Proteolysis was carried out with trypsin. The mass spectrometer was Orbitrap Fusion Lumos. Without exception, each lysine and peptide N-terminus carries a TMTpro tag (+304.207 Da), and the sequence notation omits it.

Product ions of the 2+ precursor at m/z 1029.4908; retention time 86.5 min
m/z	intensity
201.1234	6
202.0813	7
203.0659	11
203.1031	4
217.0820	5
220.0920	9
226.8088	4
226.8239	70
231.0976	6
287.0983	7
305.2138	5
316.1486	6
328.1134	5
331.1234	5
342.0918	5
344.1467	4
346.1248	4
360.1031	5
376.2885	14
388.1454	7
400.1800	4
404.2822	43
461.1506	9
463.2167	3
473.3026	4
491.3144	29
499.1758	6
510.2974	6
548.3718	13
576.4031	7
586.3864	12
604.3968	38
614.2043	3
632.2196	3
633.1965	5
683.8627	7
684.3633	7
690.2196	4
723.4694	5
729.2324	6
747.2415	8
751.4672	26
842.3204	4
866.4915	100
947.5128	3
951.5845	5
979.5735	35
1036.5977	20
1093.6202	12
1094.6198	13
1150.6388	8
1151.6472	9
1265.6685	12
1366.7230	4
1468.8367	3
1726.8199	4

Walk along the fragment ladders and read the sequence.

Taking the precursor at m/z 1029.4908 with its charge of 2+, we get a neutral mass of 2056.967 Da.

Here is the b series, read from the N-terminus and starting from a proton (1.007):
b1 404.2822: +403.2749 = V with the terminal +304.21
b2 491.3144: +87.0322 = S
b3 604.3968: +113.0824 = L/I
b4 751.4672: +147.0704 = F
b5 866.4915: +115.0243 = D
b6 979.5735: +113.0820 = L/I
b7 1036.5977: +57.0242 = G
b8 1093.6202: +57.0225 = G
b9 1150.6388: +57.0186 = G
b10 1265.6685: +115.0297 = D
b11 1366.7230: +101.0545 = T
Beyond the last b ion, up to the whole peptide (MH+, less water): 673.24 = a gap that this step does not resolve

Sequence with mass gaps: VSLFDLGGGDT<673.24>. L = Leu or Ile.

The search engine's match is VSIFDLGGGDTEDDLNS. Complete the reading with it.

EDDLNS accounts for the 673.24 gap (calc. 673.255).
Its calculated mass is 2056.976 Da, and the precursor gives 2056.967.

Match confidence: 99%
Marked peaks:
SI internal 201.1234
y2-H2O 202.0813
y2-NH3 203.0659
TE-CO internal 203.1031
DT internal 217.0820
y2 220.0920
TE internal 231.0976
GGGD internal 287.0983
intact tag 305.2138
y3-NH3 316.1486
DTE-H2O internal 328.1134
GGDT internal 331.1234
EDD-H2O internal 342.0918
DDL internal 344.1467
DTE internal 346.1248
EDD internal 360.1031
a1 376.2885
b1 404.2822
DTED internal 461.1506
SIFD internal 463.2167
b2-H2O 473.3026
b2 491.3144
a3 576.4031
b3-H2O 586.3864
b3 604.3968
a4 723.4694
b4 751.4672
b5 866.4915
a6 951.5845
b6 979.5735
b7 1036.5977
b8 1093.6202
b8 13C 1094.6198
b9 1150.6388
b9 13C 1151.6472
b10 1265.6685
b11 1366.7230